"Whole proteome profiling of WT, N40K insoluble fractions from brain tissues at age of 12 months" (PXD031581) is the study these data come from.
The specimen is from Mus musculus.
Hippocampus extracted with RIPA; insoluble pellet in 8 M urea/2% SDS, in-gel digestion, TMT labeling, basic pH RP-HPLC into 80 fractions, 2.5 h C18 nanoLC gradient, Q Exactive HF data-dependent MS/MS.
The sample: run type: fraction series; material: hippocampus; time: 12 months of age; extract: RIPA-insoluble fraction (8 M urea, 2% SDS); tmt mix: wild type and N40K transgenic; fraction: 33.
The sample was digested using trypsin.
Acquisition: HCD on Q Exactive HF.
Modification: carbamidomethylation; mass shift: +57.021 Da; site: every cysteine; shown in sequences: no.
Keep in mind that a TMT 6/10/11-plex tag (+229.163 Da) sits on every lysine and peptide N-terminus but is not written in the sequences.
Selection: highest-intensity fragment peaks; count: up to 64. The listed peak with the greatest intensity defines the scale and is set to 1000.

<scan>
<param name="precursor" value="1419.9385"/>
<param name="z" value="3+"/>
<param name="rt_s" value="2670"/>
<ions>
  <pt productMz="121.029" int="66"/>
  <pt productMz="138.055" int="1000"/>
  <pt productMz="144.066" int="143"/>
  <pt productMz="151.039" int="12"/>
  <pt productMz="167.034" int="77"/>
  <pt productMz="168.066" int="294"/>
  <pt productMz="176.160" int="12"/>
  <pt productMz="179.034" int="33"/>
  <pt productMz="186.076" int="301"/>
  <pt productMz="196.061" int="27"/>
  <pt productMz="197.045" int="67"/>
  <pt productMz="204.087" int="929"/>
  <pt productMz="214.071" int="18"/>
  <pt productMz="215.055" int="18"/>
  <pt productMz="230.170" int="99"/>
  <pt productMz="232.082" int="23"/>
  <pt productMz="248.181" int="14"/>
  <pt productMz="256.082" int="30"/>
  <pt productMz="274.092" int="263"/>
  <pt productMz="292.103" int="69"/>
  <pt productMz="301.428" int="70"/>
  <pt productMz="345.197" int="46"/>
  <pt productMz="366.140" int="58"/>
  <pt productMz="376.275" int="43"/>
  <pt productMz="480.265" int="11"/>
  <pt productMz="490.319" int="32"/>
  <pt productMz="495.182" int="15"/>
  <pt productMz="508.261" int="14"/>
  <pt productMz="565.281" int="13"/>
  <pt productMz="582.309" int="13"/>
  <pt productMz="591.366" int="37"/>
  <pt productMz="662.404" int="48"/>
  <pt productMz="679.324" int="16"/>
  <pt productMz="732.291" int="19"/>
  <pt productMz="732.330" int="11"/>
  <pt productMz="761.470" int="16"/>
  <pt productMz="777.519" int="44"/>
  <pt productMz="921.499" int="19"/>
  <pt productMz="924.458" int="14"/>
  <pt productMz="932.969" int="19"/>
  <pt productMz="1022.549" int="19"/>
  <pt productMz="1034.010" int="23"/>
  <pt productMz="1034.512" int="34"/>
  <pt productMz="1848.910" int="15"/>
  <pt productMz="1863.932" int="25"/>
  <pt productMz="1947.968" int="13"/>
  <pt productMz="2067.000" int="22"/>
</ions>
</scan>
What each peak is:
376.275  y1
490.319  y2
591.366  y3
662.404  y4
761.470  y5
921.499  y6
1022.549  y7
345.197  b1
508.261  b2
565.281  b3
679.324  b4
480.265  a2
138.055  HexNAc fragment
144.066  HexNAc fragment
168.066  HexNAc-2H2O
186.076  HexNAc-H2O
204.087  HexNAc
366.140  HexHexNAc
1034.010  Y1^2+
1863.932  Y0
2067.000  Y1
230.170  whole tag
1034.512  Y1^2+ isotope
Candidate: DYGNYTCVATNK plus an N-glycan near 2394 Da; its composition is open, probability 0.90
Precursor neutral mass: 4256.794 Da